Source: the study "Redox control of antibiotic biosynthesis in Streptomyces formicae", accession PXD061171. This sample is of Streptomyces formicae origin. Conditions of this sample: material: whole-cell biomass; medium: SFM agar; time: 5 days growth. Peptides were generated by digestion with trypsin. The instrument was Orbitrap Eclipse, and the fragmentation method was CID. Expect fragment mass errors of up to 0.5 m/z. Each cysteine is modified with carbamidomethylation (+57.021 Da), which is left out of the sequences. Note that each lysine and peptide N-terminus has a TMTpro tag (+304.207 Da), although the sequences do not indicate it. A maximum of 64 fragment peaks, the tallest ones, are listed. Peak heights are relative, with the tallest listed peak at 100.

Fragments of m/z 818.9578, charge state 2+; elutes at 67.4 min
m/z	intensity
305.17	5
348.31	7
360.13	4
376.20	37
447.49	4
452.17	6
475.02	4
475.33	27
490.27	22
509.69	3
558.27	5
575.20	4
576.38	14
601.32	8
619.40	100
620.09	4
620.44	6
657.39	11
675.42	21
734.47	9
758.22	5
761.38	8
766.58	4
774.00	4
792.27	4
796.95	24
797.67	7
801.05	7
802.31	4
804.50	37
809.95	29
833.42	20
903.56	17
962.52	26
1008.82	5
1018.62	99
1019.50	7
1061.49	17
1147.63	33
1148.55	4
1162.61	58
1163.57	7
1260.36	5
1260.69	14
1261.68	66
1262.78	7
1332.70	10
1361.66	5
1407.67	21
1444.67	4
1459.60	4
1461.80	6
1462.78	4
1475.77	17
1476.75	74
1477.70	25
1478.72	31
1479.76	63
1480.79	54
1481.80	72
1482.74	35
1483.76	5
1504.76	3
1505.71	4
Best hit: AVTVEVDEITTR (confident, 99%)
PTMs: only the fixed ones
Theoretical neutral mass: 1635.9004 Da
Precursor error: +0.4 ppm
Intensity explained: 57%
Source protein: DNA repair protein RecN (KY5_1680c, A0A291Q588)
Position in protein: 175-186
Protein's organism: Streptomyces formicae
Observed mass: 1635.901 Da
Peaks accounted for:
305.17	5	?
348.31	7	a1
360.13	4	y3-NH3
376.20	37	b1
447.49	4	?
452.17	6	?
475.02	4	?
475.33	27	b2
490.27	22	y4
509.69	3	?
558.27	5	b3-H2O
575.20	4	?
576.38	14	b3
601.32	8	y5-H2O
619.40	100	y5
620.09	4	?
620.44	6	?
657.39	11	b4-H2O
675.42	21	b4
734.47	9	y6
758.22	5	?
761.38	8	?
766.58	4	?
774.00	4	?
792.27	4	?
796.95	24	?
797.67	7	?
801.05	7	?
802.31	4	?
804.50	37	b5
809.95	29	precursor-H2O 2+
833.42	20	y7
903.56	17	b6
962.52	26	y8
1008.82	5	?
1018.62	99	b7
1019.50	7	b7 isotope
1061.49	17	y9
1147.63	33	b8
1148.55	4	b8 isotope
1162.61	58	y10
1163.57	7	y10 isotope
1260.36	5	?
1260.69	14	b9
1261.68	66	y11
1262.78	7	y11 isotope
1332.70	10	?
1361.66	5	b10
1407.67	21	?
1444.67	4	?
1459.60	4	?
1461.80	6	?
1462.78	4	b11
1475.77	17	?
1476.75	74	?
1477.70	25	?
1478.72	31	?
1479.76	63	?
1480.79	54	?
1481.80	72	?
1482.74	35	?
1483.76	5	?
1504.76	3	?
1505.71	4	?